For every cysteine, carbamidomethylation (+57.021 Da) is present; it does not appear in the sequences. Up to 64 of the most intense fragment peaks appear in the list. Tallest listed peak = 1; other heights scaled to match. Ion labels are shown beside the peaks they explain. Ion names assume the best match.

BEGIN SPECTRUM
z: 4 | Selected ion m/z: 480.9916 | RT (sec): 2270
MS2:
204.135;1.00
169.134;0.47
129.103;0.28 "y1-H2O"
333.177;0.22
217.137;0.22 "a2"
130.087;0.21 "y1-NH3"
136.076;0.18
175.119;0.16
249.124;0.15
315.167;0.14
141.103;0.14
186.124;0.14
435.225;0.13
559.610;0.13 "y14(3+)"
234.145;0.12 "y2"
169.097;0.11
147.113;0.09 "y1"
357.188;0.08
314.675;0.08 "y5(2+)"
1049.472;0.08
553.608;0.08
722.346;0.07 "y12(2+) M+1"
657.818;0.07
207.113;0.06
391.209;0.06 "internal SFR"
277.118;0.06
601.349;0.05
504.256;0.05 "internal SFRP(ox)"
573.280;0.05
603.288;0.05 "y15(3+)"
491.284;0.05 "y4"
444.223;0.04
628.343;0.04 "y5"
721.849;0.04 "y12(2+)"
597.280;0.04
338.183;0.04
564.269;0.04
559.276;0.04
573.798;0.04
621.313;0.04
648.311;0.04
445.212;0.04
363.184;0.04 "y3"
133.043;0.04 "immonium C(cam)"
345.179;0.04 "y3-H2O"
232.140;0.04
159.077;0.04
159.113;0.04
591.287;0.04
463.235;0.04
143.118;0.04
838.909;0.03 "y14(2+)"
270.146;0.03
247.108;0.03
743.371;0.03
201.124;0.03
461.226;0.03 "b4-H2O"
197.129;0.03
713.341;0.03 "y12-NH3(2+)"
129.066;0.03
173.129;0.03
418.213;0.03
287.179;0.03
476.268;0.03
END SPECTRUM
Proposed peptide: LMSFRP(ox)ICSANHKESK [toss-up, 50%] or LM(ox)SFRPICSANHKESK [long shot, 15%]
Measured neutral mass: 1919.937 Da

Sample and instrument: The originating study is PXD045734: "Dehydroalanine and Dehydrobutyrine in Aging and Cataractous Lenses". Sampled organism(s): Homo sapiens. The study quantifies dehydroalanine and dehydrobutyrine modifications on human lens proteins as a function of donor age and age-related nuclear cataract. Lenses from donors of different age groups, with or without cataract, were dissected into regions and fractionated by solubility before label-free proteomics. Recorded for this sample: material: lens fiber cells; extract: urea-insoluble fraction; lens region: cortex. Digested with trypsin. Fragmentation: HCD; instrument: Q Exactive.